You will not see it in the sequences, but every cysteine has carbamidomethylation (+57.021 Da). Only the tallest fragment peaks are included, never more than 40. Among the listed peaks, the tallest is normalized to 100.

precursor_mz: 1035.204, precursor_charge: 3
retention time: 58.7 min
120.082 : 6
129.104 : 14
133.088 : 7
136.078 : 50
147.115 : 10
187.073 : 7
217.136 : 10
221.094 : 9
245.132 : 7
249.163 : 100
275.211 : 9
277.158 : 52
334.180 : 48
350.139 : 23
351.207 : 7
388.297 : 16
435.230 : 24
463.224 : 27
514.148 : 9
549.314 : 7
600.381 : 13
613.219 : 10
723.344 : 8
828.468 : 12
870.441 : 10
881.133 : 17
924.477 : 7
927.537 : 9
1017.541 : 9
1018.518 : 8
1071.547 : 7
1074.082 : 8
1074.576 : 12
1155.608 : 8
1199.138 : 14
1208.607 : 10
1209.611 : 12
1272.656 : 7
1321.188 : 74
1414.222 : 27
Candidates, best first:
1. IYGEPFSYIDITEKYDELVNNPDIKK | 0.99
Formula: C143H215N31O46 | Explained intensity: 85% | Backbone bonds with an ion: 14 of 25 | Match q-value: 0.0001 | Residues the ladder does not order: I1-Y2, D10-L18, P22-D23
Assigned peaks: 120.082: imm(F); 129.104: y1-H2O; 136.078: imm(Y); 147.115: y1; 187.073: internal GE; 217.136: internal PF-CO; 221.094: internal YG; 245.132: internal PF; 249.163: a2; 275.211: y2; 277.158: b2; 334.180: b3; 350.139: internal YGE; 388.297: y3; 435.230: a4; 463.224: b4; 600.381: y5; 723.344: internal PFSYID; 828.468: y7; 927.537: y8; 1017.541: y17^2; 1074.082: y18^2; 1074.576: y18^2 iso1; 1155.608: y19^2; 1199.138: y20^2; 1272.656: y21^2; 1321.188: y22^2; 1414.222: y24^2

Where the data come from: Sample conditions: material: bacterial cells; medium: meat simulation medium; time: exponential growth phase. The protease here was trypsin. Tandem mass spectra were obtained on Q Exactive HF-X by means of HCD fragmentation.